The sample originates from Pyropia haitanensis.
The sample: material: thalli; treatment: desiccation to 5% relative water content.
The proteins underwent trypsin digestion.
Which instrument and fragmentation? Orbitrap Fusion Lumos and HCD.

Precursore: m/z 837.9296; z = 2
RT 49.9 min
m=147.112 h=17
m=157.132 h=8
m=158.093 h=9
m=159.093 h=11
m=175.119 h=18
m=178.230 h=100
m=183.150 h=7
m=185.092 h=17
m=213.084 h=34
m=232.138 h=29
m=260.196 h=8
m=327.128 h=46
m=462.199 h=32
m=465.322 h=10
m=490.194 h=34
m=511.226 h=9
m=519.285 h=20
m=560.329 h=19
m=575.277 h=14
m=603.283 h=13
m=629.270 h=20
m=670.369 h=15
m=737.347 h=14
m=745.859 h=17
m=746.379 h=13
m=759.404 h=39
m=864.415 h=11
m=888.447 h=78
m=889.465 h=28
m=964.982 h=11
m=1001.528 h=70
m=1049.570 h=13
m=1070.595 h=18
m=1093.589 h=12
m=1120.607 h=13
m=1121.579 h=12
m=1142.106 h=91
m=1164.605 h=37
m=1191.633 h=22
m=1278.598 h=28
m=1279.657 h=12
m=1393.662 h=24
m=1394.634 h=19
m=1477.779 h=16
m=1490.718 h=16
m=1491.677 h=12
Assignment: LAPDNYIEAQNWLK
Reliability: very high
Mods: none
Chemical formula: C77H115N19O23
Calculated mass: 1673.8413 Da
Precursor mass error: +2.0 ppm
Matched intensity: 34%
Stretches of unproven order: L1-A2, D4-N5, A9-W12
What each peak is: 147.11 [y1], 157.13 [a2], 159.09 [imm. W], 260.20 [y2], 327.13 [internal-PDN], 737.35 [y12-NH3 2+], 745.86 [y12 2+], 759.40 [y6], 888.45 [y7], 1001.53 [y8], 1164.61 [y9], 1393.66 [y11], 1490.72 [y12]